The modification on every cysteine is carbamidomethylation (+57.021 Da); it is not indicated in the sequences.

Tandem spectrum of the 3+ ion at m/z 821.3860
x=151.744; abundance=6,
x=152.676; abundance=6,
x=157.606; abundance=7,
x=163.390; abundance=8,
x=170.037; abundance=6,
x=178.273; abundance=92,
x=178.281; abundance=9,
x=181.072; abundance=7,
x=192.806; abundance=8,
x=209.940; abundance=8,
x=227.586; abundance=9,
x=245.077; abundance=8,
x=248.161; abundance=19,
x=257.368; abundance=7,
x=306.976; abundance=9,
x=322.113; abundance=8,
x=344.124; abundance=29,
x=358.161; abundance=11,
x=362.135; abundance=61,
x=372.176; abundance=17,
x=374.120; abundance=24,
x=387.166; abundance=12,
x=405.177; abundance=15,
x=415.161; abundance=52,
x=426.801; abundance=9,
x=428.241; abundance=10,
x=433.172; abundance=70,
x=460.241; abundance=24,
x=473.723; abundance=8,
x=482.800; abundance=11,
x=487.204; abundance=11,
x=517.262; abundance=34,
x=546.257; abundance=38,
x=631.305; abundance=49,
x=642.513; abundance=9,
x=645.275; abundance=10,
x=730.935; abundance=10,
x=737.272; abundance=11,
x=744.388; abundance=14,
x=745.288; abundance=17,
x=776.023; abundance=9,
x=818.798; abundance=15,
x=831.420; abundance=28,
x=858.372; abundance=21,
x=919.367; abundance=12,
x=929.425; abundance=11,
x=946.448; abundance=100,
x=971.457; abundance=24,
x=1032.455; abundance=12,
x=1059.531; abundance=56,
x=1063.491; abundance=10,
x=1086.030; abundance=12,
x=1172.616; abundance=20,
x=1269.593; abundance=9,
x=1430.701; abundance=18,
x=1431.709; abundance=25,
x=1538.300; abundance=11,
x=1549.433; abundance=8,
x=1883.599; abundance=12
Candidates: {"(pyro)-QYSAIDEEIEELIDSINGPDTK": "99%"}
PTMs: cyclisation to pyroglutamate on the N-terminus
Calculated mass: 2461.1384 Da
Share of listed intensity explained: 65%
Cleavages seen: 14 of 21
From protein: Structural maintenance of chromosomes protein 3 (SMC3, P47037)
Taxon: Saccharomyces cerevisiae
Order taken from the database: Q1-S3, D6-E8, P19-D20, T21-K22
Peaks accounted for: 248.161: y2 +TK | 460.241: y4 +PD | 517.262: y5 +G | 631.305: y6 +N | 744.388: y7 +I | 831.420: y8 +S | 946.448: y9 +D | 473.723: y9 2+ | 1059.531: y10 +I | 1172.616: y11 +L | 1430.701: y13 +EE | 362.135: b3 +(pyro)-QYS | 433.172: b4 +A | 546.257: b5 +I | 919.367: b8 +DEE | 1032.455: b9 +I | 929.425: y9-NH3 | 344.124: b3-H2O | 415.161: b4-H2O | 405.177: a4 | 245.077: internal DE | 358.161: internal IDE | 372.176: internal EEI | 374.120: internal DEE | 487.204: internal IDEE | 1431.709: y13 isotope

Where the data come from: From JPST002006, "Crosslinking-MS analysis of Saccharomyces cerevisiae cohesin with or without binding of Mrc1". The sample is from Saccharomyces cerevisiae. Enzyme: trypsin. The experiment used Orbitrap Fusion Lumos as its mass spectrometer.